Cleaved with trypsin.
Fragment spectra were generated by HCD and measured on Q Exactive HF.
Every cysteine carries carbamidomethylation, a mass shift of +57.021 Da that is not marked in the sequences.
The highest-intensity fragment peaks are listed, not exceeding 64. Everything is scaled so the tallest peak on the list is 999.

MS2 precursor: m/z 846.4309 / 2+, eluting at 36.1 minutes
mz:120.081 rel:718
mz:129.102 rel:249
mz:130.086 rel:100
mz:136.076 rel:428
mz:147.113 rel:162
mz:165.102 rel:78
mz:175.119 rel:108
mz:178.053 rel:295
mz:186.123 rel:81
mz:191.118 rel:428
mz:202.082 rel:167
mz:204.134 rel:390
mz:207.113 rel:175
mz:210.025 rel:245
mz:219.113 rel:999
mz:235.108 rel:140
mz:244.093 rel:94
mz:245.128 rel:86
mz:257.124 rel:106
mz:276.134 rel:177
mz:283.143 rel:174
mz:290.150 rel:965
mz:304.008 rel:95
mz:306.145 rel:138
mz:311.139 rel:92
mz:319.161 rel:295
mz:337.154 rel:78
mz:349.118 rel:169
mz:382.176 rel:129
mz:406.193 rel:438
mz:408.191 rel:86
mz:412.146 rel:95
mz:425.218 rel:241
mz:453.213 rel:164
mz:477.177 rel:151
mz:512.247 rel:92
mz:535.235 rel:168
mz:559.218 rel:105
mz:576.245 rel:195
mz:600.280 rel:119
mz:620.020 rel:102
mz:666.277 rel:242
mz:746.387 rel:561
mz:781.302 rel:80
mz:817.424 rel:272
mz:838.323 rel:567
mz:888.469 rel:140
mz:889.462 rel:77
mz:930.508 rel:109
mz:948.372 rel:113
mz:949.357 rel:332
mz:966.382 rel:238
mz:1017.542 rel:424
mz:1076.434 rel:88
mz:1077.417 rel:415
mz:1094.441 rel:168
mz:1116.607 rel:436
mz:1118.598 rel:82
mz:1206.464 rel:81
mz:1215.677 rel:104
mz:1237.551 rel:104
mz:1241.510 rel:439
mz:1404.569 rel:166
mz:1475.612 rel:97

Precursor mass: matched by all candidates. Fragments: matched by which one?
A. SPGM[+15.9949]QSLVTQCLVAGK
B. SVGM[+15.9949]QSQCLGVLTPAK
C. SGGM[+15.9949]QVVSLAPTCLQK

C.

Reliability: almost certain
Ion assignments: {"y1-H2O": 129.102, "y1-NH3": 130.086, "y1": 147.113, "b3": 202.082, "b4": 349.118, "b5": 477.177, "b6-CH4SO": 512.247, "b6-NH3": 559.218, "b6": 576.245, "internal PTCLQ": 600.280, "y6": 746.387, "y7": 817.424, "y8": 930.508, "y9": 1017.542, "y10": 1116.607, "y11": 1215.677}